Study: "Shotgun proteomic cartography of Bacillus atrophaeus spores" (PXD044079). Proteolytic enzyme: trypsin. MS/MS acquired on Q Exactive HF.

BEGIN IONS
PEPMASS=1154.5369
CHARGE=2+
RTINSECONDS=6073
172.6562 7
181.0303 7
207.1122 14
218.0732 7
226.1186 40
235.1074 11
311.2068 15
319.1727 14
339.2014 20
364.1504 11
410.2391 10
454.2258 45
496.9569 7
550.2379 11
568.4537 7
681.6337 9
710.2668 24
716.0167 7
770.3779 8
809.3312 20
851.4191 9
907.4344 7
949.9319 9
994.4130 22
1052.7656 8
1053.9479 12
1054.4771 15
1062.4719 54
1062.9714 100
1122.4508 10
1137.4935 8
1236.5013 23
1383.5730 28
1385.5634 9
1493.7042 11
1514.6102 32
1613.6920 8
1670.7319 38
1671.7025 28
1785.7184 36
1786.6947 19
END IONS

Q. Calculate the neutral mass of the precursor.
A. The calculation (m/z − 1.00728) × 2 returns 2307.059 Da.

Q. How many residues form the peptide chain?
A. 22 amino acid residues.

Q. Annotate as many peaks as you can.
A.
m/z 319.1727: y3
m/z 550.2379: y5
m/z 710.2668: y6
m/z 809.3312: y7
m/z 994.4130: y9
m/z 1236.5013: y11
m/z 1383.5730: y12
m/z 1514.6102: y13
m/z 1613.6920: y14
m/z 1670.7319: y15
m/z 1785.7184: y16
m/z 949.9319: y17^2
m/z 1062.4719: y20^2
m/z 339.2014: b4
m/z 410.2391: b5
m/z 1053.9479: y20-NH3^2
m/z 311.2068: a4
m/z 226.1186: internal PGA
m/z 454.2258: internal PGALN[Deamidated]
m/z 1062.9714: y20^2+i

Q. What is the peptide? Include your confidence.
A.
1. AIPGALN[Deamidated]GVMFNQGQVC[Carbamidomethyl]C[Carbamidomethyl]AGSR, high

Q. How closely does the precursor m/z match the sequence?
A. Since the calculated m/z is 1154.5352, the error works out to +1.5 ppm.